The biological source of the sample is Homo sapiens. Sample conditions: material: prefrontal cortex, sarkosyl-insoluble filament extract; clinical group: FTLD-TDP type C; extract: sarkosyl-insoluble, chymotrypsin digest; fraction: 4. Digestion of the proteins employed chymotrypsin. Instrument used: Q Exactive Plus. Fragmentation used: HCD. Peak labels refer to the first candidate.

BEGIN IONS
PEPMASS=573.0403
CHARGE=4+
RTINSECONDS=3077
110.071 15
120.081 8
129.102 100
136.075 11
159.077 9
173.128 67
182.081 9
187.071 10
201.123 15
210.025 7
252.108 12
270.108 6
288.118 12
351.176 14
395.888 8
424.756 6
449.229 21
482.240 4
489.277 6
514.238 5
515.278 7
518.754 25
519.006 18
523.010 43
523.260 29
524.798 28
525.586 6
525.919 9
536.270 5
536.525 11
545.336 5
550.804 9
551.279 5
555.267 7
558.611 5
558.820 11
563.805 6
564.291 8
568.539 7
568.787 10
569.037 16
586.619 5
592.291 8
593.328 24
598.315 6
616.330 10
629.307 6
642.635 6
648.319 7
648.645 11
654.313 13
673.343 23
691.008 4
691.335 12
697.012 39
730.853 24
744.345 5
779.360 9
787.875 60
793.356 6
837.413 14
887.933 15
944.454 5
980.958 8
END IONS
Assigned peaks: 110.07 -> imm(H) | 120.08 -> imm(F) | 159.08 -> internal-GE-CO | 173.13 -> a2 | 187.07 -> internal-GE | 201.12 -> b2 | 270.11 -> internal-GET-H2O | 288.12 -> internal-GET | 395.89 -> y10+++ | 424.76 -> y7++ | 449.23 -> y11+++ | 489.28 -> y8++ | 515.28 -> b5 | 523.01 -> y18++++ | 523.26 -> y18++++ M+1 | 524.80 -> y9++ | 525.59 -> y13+++ | 525.92 -> y13+++ M+1 | 551.28 -> y19++++ | 558.61 -> y14+++ | 568.54 -> p-H2O++++ | 568.79 -> p-NH3++++ | 569.04 -> p-NH3++++ M+1 | 592.29 -> y15+++ | 593.33 -> y10++ | 598.32 -> b6-H2O | 616.33 -> b6 | 654.31 -> y17+++ | 673.34 -> y11++ | 697.01 -> y18+++ | 730.85 -> y12++ | 779.36 -> y13-NH3++ | 787.88 -> y13++ | 837.41 -> y14++ | 887.93 -> y15++ | 944.45 -> b9 | 980.96 -> y17++
Putative IDs:
* SLKGETVNDC[Carbamidomethyl]HAEIISRRGF | near certain
Mods: carbamidomethylation on C10
Monoisotopic mass: 2288.1332 Da
Error: -0.5 ppm
Bonds covered: 12 of 19
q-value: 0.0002
Protein match: Double-stranded RNA-specific adenosine deaminase (ADAR, P55265)
Protein positions: 900-919
Protein's organism: Homo sapiens